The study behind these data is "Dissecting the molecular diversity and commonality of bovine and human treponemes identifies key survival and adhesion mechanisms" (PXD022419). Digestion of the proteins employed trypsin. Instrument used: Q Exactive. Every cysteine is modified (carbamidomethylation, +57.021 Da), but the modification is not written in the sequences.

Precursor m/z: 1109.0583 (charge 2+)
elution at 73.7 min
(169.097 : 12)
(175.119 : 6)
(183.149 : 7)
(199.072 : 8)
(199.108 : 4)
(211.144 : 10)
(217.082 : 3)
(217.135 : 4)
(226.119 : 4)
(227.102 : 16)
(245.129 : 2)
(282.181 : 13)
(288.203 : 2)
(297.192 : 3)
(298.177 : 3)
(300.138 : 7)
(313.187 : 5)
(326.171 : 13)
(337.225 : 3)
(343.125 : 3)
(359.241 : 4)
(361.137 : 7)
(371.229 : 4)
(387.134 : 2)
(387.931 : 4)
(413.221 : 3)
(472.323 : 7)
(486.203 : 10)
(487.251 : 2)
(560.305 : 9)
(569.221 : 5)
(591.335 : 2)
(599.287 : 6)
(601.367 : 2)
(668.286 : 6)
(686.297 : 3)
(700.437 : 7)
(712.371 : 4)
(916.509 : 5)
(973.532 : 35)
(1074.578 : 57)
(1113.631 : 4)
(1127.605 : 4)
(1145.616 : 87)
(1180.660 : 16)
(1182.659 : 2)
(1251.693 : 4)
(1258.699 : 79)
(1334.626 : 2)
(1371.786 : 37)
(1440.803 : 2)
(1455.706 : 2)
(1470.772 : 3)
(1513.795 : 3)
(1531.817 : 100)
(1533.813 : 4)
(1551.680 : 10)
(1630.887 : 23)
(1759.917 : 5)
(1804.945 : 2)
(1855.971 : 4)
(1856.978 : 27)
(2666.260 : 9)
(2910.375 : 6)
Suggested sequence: GSDTPEVCILATGSEVELALR
Estimated probability: 0.99
Mods: only the fixed ones
Intensity explained: 77%
Bonds covered: 16 of 20
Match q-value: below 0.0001
Source protein: Transketolase (tkt, A0A0B7GWP7)
Measured neutral mass: 2216.102 Da
Order not shown by the fragments: G1-T4, S14-E15
Annotation: y(1)+ = 175.12; internal DT-H2O = 199.07; internal TP = 199.11; internal DT = 217.08; internal PE = 227.10; y(2)+ = 288.20; internal PEV = 326.17; b(4)-H2O+ = 343.13; y(3)+ = 359.24; b(4)+ = 361.14; y(4)+ = 472.32; internal PEVC = 486.20; b(6)-H2O+ = 569.22; internal PEVCI = 599.29; y(5)+ = 601.37; b(7)-H2O+ = 668.29; b(7)+ = 686.30; y(6)+ = 700.44; internal PEVCIL = 712.37; y(8)+ = 916.51; y(9)+ = 973.53; y(10)+ = 1074.58; y(11)-H2O+ = 1127.61; y(11)+ = 1145.62; y(12)+ = 1258.70; y(13)+ = 1371.79; y(14)-H2O+ = 1513.80; y(14)+ = 1531.82; y(15)+ = 1630.89; y(16)+ = 1759.92; y(17)+ = 1856.98
Apparently also in the isolation window: IPAMPFPECGAMSQGYIGYHLQQAIGNELK, charge 3, m/z 1107.54; its peaks: b(2)+ = 211.14; b(3)+ = 282.18; b(4)+ = 413.22; y(5)+ = 560.31; y(10)+ = 1113.63; y(13)+ = 1470.77